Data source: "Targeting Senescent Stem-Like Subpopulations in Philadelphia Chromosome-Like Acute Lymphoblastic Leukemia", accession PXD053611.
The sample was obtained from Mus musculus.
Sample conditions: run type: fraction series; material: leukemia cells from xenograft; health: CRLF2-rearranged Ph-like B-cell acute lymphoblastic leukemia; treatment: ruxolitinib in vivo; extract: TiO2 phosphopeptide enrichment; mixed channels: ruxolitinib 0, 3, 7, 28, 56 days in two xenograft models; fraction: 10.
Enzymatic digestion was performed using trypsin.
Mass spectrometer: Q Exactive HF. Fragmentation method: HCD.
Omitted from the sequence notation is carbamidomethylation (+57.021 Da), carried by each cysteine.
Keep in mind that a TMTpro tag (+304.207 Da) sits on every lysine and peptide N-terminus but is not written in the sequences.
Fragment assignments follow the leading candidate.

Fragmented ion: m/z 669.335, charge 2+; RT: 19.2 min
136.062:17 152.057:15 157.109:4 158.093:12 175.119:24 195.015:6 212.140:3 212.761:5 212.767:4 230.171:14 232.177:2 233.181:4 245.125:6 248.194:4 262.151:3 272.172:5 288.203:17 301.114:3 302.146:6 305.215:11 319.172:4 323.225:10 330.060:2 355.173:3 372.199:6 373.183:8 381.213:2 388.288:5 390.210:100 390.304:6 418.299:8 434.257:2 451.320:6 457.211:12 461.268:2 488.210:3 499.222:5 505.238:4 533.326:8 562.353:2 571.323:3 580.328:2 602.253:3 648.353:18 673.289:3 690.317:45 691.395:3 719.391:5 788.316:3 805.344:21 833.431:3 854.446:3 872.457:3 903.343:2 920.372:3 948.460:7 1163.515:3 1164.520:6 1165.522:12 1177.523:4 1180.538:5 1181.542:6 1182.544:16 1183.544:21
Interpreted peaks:
157.11 y1-H2O
158.09 y1-NH3
175.12 y1
245.13 y2-NH3
262.15 y2
301.11 int. DAN
302.15 y3-NH3
305.22 whole tag
319.17 y3
372.20 y4-H2O
373.18 y4-NH3
390.21 y4
390.30 a1
418.30 b1
488.21 y5-NH3
505.24 y5
533.33 b2
602.25 y6-NH3
648.35 b3
673.29 y7-NH3
690.32 y7
691.40 a4
719.39 b4
788.32 y8-NH3
805.34 y8
833.43 b5
903.34 y9-NH3
920.37 y9
948.46 b6
Likeliest peptide: LDDANDAGSR (high, 99%)
Formula: C47[13C]7H89N15[15N]2O22
Source protein: DNA topoisomerase 2-alpha (Top2a, Q01320)
Organism: Mus musculus